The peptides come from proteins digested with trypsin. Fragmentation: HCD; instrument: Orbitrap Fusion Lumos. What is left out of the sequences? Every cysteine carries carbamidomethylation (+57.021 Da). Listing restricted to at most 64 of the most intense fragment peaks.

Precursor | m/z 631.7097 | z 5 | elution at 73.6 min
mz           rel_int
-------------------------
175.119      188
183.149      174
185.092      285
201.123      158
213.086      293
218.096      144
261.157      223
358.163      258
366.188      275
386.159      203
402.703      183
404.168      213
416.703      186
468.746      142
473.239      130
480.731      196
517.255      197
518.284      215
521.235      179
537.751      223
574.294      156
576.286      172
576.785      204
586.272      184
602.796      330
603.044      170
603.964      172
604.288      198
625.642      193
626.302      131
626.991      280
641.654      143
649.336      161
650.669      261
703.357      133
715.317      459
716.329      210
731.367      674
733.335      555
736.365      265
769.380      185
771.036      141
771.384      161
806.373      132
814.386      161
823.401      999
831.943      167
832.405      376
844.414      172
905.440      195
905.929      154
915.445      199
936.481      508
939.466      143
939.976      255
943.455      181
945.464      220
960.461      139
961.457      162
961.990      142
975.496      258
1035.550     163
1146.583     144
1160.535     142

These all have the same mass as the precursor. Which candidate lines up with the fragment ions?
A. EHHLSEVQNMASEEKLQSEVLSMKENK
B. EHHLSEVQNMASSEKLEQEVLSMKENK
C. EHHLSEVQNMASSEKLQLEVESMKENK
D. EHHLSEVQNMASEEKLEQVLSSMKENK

Final answer: D, EHHLSEVQNMASEEKLEQVLSSMKENK. Ion matches (b and y): 18 for A, 17 for B, 17 for C and 22 for D.

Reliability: very strong, 99%
Fragment assignments: 823.401 -> y7; 733.335 -> b6; 936.481 -> y8; 715.317 -> b6-H2O; 832.405 -> b7; 626.991 -> y16+++; 736.365 -> y6; 650.669 -> y17+++; 358.163 -> b6-H2O++; 975.496 -> y17++; 939.976 -> y16++; 261.157 -> y2; 537.751 -> b9++; 518.284 -> y4; 404.168 -> b3; 386.159 -> b3-H2O; 604.288 -> b5; 517.255 -> b4; 480.731 -> b8++; 416.703 -> b7++; 586.272 -> b5-H2O; 576.286 -> a5; 831.943 -> y14++; 1035.550 -> y9; 961.457 -> b8 isotope; 649.336 -> y5; 814.386 -> b7-H2O; 201.123 -> LS internal; 1146.583 -> y10-NH3; 468.746 -> y8++; 960.461 -> b8; 806.373 -> y7-NH3